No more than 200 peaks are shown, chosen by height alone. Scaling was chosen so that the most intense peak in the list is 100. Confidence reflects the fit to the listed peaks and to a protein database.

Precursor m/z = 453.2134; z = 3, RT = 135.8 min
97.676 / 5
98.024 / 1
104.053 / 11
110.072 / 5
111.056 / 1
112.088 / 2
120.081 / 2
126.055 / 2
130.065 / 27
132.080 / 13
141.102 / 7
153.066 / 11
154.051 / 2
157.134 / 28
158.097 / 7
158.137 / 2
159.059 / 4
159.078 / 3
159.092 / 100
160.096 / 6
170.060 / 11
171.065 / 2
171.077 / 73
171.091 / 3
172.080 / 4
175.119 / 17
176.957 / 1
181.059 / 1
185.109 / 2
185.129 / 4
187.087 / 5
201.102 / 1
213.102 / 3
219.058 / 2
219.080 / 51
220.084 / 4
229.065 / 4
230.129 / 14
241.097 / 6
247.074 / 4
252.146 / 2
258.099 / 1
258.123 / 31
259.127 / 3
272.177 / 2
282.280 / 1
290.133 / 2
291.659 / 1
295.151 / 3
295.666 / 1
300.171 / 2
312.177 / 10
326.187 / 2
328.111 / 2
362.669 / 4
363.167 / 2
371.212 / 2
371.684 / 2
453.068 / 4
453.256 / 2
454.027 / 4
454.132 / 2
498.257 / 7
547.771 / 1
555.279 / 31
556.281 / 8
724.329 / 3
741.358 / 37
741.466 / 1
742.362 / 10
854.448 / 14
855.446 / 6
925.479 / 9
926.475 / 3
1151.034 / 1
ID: DMWAIWGWHR (weak, 50%); else DMWALWGWHR (weak, 50%)
Mass alone cannot separate the I and L versions.
Annotated peaks (best match):
159.092: immonium W
219.080: a2
741.358: y5
555.279: y4
258.123: internal WA
157.134: internal AI-CO
175.119: y1
230.129: internal WA-CO
854.448: y6
104.053: immonium M
312.177: y2
742.362: y5 isotope
925.479: y7
556.281: y4 isotope
498.257: y3
855.446: y6 isotope
160.096: immonium W isotope
110.072: immonium H
247.074: b2
185.129: internal AI
362.669: y5-NH3 2+
229.065: b2-H2O
220.084: a2 isotope
295.151: y2-NH3
259.127: internal WA isotope
724.329: y5-NH3
926.475: y7 isotope
300.171: internal IW
272.177: internal IW-CO
112.088: immonium R-NH3
158.137: internal AI-CO isotope
547.771: y8-NH3 2+

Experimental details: Species in the dataset: Leishmania tarentolae and Trypanosoma cruzi cruzi. Protease used: trypsin. Spectra were acquired by HCD fragmentation; the instrument was Q Exactive.